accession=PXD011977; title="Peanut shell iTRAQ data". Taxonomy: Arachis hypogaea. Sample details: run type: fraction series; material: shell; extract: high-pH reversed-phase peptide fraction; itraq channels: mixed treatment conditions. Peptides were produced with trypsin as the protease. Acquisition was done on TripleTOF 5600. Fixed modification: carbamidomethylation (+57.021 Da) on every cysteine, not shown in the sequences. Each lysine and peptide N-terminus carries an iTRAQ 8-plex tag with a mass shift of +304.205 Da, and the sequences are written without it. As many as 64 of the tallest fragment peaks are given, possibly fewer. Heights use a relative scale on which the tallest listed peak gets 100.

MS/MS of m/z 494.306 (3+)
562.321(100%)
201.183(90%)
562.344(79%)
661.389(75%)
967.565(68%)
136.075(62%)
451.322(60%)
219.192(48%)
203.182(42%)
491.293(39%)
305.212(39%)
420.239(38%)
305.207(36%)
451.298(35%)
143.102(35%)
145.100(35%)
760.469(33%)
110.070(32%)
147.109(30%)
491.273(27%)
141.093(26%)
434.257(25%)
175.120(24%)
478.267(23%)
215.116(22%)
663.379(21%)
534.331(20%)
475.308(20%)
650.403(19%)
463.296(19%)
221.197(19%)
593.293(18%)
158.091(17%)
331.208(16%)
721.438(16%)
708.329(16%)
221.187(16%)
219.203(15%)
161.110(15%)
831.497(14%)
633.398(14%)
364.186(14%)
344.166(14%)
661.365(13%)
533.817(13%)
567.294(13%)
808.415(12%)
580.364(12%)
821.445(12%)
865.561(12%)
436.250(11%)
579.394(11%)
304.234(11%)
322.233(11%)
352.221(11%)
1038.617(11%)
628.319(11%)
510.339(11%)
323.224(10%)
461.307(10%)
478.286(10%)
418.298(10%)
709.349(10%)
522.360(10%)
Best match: WAVVAAQK
Assignment confidence: 0.99
Other contenders: none close
Modified residues: only the fixed ones | Intensity explained: 32% | Cleavages seen: 6 of 7 | Protein: Uncharacterized protein (Ahy_A05g021782, A0A445CYB3) | Location: 87-94 | Species: Arachis hypogaea | Observed mass: 1479.896 Da
Annotation: 305.212 tag ion | 451.322 y1 | 463.296 a1 | 491.293 b1 | 534.331 a2 | 562.321 b2 | 562.344 y2-NH3 | 633.398 a3 | 650.403 y3 | 661.389 b3 | 721.438 y4 | 760.469 b4 | 831.497 b5